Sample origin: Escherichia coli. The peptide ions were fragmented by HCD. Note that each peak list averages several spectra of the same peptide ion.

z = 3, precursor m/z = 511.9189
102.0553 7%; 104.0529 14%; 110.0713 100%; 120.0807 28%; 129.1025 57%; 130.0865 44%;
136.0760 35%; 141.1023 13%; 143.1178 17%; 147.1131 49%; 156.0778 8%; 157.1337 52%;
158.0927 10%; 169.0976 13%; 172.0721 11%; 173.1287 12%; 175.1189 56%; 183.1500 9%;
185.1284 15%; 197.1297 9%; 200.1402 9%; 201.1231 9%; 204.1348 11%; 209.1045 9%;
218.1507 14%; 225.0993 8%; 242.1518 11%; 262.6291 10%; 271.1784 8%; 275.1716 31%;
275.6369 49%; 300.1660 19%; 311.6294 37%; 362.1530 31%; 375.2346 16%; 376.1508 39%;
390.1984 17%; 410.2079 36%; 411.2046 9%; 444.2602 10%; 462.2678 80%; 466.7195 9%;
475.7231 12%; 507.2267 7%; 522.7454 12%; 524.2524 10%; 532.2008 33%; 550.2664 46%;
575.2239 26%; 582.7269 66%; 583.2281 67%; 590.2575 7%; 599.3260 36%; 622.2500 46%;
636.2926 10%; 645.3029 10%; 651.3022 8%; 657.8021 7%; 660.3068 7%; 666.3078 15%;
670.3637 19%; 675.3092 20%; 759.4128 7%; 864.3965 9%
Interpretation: ALGLNDELAHSSIR with a potassium ion in place of a proton (+37.956 Da) (unlocalised) (99%)
Organism: Escherichia coli
Peak assignments: immonium E = 102.06, immonium H = 110.07, a2 = 157.13, y1-NH3 = 158.09, y1 = 175.12, b2 = 185.13, b3 = 242.15, y2-NH3 = 271.18, y5 2+ = 300.17, y3 = 375.23, y4-H2O = 444.26, y4 = 462.27, y10 2+ = 590.26, y5 = 599.33, y12-H2O 2+ = 666.31, y6 = 670.36, y12 2+ = 675.31, b8 = 864.40